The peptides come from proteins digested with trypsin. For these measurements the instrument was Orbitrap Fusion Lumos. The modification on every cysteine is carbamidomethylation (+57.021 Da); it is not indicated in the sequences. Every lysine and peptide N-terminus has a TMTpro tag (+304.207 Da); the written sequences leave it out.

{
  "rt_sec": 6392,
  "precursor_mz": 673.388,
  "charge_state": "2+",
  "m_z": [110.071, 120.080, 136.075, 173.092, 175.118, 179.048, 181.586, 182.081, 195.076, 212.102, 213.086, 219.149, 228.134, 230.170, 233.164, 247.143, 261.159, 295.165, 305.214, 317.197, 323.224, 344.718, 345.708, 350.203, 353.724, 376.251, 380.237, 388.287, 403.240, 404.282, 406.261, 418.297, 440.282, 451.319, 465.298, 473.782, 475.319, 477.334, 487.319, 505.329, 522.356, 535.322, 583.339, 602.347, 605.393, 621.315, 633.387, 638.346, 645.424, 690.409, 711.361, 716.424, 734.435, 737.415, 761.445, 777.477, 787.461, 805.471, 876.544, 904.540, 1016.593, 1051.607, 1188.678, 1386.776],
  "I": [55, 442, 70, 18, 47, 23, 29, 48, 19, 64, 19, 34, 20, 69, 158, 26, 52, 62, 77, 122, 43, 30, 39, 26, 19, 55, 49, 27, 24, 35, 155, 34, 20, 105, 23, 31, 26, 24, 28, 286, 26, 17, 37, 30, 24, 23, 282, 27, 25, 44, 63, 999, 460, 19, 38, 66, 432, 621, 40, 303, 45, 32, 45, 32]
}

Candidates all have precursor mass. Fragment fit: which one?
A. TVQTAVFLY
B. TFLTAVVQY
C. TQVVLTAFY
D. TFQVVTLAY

A fits best. The number of matched b and y ions is 9 for A, 2 for B, 3 for C and 2 for D.

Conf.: high, 99%
Assignments: 120.080 (immonium F); 136.075 (immonium Y); 173.092 (internal-TA); 182.081 (y1); 219.149 (internal-VF-CO); 228.134 (internal-VQ); 233.164 (internal-FL-CO); 247.143 (internal-VF); 261.159 (internal-FL); 295.165 (y2); 305.214 (whole tag); 406.261 (b1); 477.334 (a2); 487.319 (b2-H2O); 505.329 (b2); 605.393 (a3); 633.387 (b3); 716.424 (b4-H2O); 734.435 (b4); 777.477 (a5); 787.461 (b5-H2O); 805.471 (b5); 876.544 (a6); 904.540 (b6); 1051.607 (b7)